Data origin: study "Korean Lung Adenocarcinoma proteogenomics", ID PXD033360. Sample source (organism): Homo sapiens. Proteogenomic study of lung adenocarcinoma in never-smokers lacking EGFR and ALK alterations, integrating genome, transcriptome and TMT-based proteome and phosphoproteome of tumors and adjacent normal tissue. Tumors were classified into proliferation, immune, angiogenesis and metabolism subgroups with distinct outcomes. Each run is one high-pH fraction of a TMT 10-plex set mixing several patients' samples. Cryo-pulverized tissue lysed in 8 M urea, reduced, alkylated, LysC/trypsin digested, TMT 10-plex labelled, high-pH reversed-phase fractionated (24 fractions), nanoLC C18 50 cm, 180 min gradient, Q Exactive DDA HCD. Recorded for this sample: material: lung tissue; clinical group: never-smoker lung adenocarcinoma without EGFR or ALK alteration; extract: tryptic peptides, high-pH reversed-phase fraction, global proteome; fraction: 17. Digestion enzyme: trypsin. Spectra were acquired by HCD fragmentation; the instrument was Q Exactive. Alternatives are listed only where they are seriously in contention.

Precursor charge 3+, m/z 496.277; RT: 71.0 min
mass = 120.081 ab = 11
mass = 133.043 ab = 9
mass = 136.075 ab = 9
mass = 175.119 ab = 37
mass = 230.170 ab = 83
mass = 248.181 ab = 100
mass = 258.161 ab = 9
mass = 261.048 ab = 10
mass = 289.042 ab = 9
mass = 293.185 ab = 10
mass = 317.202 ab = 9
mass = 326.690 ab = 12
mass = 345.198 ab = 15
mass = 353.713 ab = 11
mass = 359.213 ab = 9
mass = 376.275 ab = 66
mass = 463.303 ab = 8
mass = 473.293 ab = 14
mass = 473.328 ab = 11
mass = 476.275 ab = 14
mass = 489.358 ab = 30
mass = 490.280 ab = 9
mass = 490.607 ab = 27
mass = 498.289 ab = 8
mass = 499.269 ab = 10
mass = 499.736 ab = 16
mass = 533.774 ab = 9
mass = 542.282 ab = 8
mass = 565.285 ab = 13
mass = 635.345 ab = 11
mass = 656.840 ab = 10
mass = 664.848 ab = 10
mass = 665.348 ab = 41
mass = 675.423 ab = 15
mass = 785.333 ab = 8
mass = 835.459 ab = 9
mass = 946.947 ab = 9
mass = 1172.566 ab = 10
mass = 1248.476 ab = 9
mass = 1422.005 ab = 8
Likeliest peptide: [+229.1629]-ERHC[+57.0215]GELK[+229.1629], confident
Formula: C57[13C]8H109N17[15N]2O18S | Calculated mass: 1485.8128 Da | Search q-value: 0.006 | Stretches of unproven order: G5-E6
Assigned peaks:
mass = 120.081 ab = 11 label = ?
mass = 133.043 ab = 9 label = C(cam) immonium
mass = 136.075 ab = 9 label = ?
mass = 175.119 ab = 37 label = ?
mass = 230.170 ab = 83 label = whole tag
mass = 248.181 ab = 100 label = ?
mass = 258.161 ab = 9 label = b2(2+)
mass = 261.048 ab = 10 label = ?
mass = 289.042 ab = 9 label = ?
mass = 293.185 ab = 10 label = ?
mass = 317.202 ab = 9 label = ?
mass = 326.690 ab = 12 label = b3(2+)
mass = 345.198 ab = 15 label = ?
mass = 353.713 ab = 11 label = ?
mass = 359.213 ab = 9 label = b1
mass = 376.275 ab = 66 label = y1
mass = 463.303 ab = 8 label = ?
mass = 473.293 ab = 14 label = ?
mass = 473.328 ab = 11 label = ?
mass = 476.275 ab = 14 label = ?
mass = 489.358 ab = 30 label = y2
mass = 490.280 ab = 9 label = ?
mass = 490.607 ab = 27 label = parent-17(3+)
mass = 498.289 ab = 8 label = b2-17
mass = 499.269 ab = 10 label = ?
mass = 499.736 ab = 16 label = b6(2+)
mass = 533.774 ab = 9 label = ?
mass = 542.282 ab = 8 label = ?
mass = 565.285 ab = 13 label = ?
mass = 635.345 ab = 11 label = b3-17
mass = 656.840 ab = 10 label = ?
mass = 664.848 ab = 10 label = ?
mass = 665.348 ab = 41 label = ?
mass = 675.423 ab = 15 label = y4
mass = 785.333 ab = 8 label = ?
mass = 835.459 ab = 9 label = y5
mass = 946.947 ab = 9 label = ?
mass = 1172.566 ab = 10 label = ?
mass = 1248.476 ab = 9 label = ?
mass = 1422.005 ab = 8 label = ?